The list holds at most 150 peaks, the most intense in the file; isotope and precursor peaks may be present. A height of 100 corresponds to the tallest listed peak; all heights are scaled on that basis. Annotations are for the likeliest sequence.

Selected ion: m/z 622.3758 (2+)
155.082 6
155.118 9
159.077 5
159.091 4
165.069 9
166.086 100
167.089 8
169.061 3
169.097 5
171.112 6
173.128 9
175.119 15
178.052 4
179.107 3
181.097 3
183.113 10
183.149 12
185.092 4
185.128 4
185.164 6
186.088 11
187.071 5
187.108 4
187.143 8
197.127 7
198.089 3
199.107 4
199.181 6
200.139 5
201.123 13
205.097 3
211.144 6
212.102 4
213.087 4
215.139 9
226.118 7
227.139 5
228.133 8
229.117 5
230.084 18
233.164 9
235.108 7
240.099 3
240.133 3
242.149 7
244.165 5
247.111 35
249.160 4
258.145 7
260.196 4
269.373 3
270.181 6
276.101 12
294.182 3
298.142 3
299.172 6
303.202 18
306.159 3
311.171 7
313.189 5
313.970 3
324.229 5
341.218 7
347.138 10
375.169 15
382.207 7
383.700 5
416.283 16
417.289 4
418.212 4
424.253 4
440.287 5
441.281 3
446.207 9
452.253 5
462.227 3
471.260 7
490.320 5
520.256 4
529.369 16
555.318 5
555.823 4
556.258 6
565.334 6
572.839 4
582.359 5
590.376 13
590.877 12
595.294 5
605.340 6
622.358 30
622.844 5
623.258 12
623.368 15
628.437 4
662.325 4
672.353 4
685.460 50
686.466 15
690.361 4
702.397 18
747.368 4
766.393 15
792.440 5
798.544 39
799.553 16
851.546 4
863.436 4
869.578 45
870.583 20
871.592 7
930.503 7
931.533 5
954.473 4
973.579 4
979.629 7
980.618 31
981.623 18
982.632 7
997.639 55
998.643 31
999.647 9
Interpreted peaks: 183.113 (b2-CH4SO); 242.149 (int ALG); 247.111 (b2); 270.181 (int LGV); 303.202 (y3); 311.171 (b3-CH4SO); 313.189 (int QAL); 341.218 (int ALGV); 347.138 (int M(+15.99)QA); 375.169 (b3); 382.207 (b4-CH4SO); 416.283 (y4); 417.289 (y4 13C); 418.212 (a4); 446.207 (b4); 529.369 (y5); 572.839 (y11++); 590.376 (precursor-CH4SO++); 590.877 (precursor-CH4SO++ 13C); 628.437 (y6); 685.460 (y7); 686.466 (y7 13C); 798.544 (y8); 799.553 (y8 13C); 869.578 (y9); 870.583 (y9 13C); 871.592 (y9 13C2); 980.618 (y10-NH3); 981.623 (y10-NH3 13C); 982.632 (y10-NH3 13C2); 997.639 (y10); 998.643 (y10 13C); 999.647 (y10 13C2)
Ranking:
- VM(+15.99)QALGVLLGVK	high
PTMs: oxidation on M2
Elemental formula: C56H102N14O15S
Error: +0.1 ppm
Explained intensity: 45%
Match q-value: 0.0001
Source protein: Hsp70-Hsp90 organizing protein 2 (LOC107823196, A0A1S4CVM1)
Location: 92-103
Precursor neutral mass: 1242.737 Da

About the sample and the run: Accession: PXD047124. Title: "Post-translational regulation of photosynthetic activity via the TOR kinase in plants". The sample material stems from Nicotiana benthamiana. Conditions of this sample: material: leaf; treatment: biotin labelling; extract: streptavidin enrichment of biotinylated proteins. Proteolysis: trypsin. Spectra were acquired by HCD fragmentation; the instrument was Q Exactive.